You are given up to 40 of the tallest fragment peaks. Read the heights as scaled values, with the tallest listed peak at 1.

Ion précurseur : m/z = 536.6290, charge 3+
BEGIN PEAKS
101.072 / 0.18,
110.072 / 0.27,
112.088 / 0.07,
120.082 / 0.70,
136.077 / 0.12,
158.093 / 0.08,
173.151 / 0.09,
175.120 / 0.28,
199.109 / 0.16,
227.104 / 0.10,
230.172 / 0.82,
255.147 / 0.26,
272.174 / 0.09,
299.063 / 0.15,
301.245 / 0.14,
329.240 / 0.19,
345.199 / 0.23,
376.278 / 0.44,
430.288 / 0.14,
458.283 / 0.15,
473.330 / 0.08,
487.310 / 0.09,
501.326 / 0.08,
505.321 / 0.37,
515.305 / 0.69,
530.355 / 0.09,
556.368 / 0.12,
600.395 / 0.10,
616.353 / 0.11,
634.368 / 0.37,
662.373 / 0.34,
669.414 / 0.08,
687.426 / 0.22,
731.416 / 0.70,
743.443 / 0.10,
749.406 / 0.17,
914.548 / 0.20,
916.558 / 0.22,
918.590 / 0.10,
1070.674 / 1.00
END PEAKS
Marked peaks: y1 +K[TMT6plex] at 376.28; y2 +E at 505.32; y3 +E at 634.37; y4 +P at 731.42; b1 +[TMT6plex]-D at 345.20; b2 +I at 458.28; b3 +G at 515.31; b4 +F at 662.37; b5 +S at 749.41; y3-H2O at 616.35; a2 at 430.29; a3 at 487.31; int(PE-CO) at 199.11; int(PE) at 227.10; imm Q at 101.07; imm F at 120.08; cleaved tag at 230.17
Call: [TMT6plex]-DIGFSQPEEK[TMT6plex]
Confidence: firm
PTMs: a TMT 6/10/11-plex tag on the N-terminus and a TMT 6/10/11-plex tag on K10
Molecular formula: C66[13C]8H116N14[15N]2O23
Calculated mass: 1606.8608 Da
Error: +2.7 ppm
Protein: ATP-dependent protease ATPase subunit HslU (hslU, Q0KF69)
Organism: Cupriavidus necator
Observed mass: 1606.865 Da
Residues the ladder does not order: none

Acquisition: The sample analysed here came from Cupriavidus necator H16. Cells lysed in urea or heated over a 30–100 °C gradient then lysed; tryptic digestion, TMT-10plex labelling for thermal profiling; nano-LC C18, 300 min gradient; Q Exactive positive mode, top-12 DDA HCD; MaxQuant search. Recorded for this sample: strain: H16; material: cells. Enzymatic digestion was performed using trypsin. Source instrument: Q Exactive. Where isotope peaks gave a fragment's charge, it was converted to its singly charged m/z.